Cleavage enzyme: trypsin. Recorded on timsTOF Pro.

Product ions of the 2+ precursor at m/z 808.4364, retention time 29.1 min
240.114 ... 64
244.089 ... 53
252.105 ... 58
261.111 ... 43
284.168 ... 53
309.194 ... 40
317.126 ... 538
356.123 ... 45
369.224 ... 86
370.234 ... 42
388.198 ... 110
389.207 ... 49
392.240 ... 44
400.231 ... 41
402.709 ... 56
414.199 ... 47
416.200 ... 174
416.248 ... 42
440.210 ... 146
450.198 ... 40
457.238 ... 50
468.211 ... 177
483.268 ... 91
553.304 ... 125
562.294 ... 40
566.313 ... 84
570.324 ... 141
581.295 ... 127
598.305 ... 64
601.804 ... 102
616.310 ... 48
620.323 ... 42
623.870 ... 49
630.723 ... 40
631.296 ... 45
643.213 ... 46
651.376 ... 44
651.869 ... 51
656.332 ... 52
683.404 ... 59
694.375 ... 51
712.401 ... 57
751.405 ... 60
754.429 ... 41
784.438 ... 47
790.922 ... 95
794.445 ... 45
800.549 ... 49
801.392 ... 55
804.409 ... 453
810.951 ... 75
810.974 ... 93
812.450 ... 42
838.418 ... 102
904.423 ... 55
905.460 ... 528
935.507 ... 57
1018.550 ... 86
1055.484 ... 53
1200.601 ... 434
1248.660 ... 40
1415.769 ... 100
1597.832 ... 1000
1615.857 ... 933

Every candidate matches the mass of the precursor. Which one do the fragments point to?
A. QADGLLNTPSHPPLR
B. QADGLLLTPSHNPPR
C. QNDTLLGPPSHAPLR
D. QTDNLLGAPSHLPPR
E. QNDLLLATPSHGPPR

Choice B, QADGLLLTPSHNPPR. Matching b and y ions: 4 for A, 10 for B, 1 for C, 1 for D and 1 for E.

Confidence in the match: 99%
Fragment ions: 369.224 is y3; 483.268 is y4; 620.323 is y5; 804.409 is y7; 402.709 is y7++; 905.460 is y8; 1018.550 is y9; 566.313 is y10++; 651.376 is y12++; 812.450 is b8; 468.211 is b5-NH3; 581.295 is b6-NH3; 694.375 is b7-NH3; 794.445 is b8-H2O; 1615.857 is parent